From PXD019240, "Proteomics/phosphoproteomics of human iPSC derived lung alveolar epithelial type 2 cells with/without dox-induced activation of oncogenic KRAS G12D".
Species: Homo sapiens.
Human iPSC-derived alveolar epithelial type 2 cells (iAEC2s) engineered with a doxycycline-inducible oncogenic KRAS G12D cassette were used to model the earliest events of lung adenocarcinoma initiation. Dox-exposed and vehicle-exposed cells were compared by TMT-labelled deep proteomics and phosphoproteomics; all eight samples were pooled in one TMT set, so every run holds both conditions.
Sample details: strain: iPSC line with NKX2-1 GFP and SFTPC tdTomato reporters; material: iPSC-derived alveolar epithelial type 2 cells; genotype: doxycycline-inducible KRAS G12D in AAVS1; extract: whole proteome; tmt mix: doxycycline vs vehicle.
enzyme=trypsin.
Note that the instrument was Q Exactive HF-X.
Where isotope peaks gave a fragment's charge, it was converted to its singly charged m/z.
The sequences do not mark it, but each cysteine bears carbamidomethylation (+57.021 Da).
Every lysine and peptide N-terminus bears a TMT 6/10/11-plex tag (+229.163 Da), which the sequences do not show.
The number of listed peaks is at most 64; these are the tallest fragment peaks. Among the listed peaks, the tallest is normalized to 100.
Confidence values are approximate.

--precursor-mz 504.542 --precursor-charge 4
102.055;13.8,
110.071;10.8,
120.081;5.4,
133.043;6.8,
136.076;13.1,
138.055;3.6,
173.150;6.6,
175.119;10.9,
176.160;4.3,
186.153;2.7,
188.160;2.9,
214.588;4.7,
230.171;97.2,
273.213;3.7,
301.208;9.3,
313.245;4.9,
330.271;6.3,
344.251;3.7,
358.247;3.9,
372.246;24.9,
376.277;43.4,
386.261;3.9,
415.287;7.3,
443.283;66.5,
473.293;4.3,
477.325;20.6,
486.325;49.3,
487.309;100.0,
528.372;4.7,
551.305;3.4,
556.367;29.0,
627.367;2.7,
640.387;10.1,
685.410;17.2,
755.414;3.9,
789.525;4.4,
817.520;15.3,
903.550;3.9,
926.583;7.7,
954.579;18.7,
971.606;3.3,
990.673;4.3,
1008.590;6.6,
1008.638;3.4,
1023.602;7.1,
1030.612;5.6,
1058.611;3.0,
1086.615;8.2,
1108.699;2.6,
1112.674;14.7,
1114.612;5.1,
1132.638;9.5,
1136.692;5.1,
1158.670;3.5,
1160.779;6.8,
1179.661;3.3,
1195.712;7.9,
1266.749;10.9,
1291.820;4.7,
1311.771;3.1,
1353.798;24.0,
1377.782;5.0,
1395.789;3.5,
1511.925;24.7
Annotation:
y1: 376.277
y2: 477.325
y3: 640.387
y4: 755.414
y5: 1112.674
b1: 301.208
b2: 372.246
b3: 443.283
b4: 556.367
b5: 685.410
y6-CH4SO: 1195.712
y7-CH4SO: 1266.749
y8-CH4SO: 1395.789
b9-CH4SO: 1311.771
a1: 273.213
a2: 344.251
a3: 415.287
a4: 528.372
immonium E: 102.055
immonium Y: 136.076
whole tag: 230.171
Best candidate: AAALEAM[+15.9949]KDYTK [99%]
PTMs: oxidation on M7; Intensity explained: 49%; Bond coverage: 10 of 11; Protein match: Stress-induced-phosphoprotein 1 (STIP1, P31948); Location: 435-446; Species: Homo sapiens; Neutral mass: 2014.139 Da; Order taken from the database: A6-M7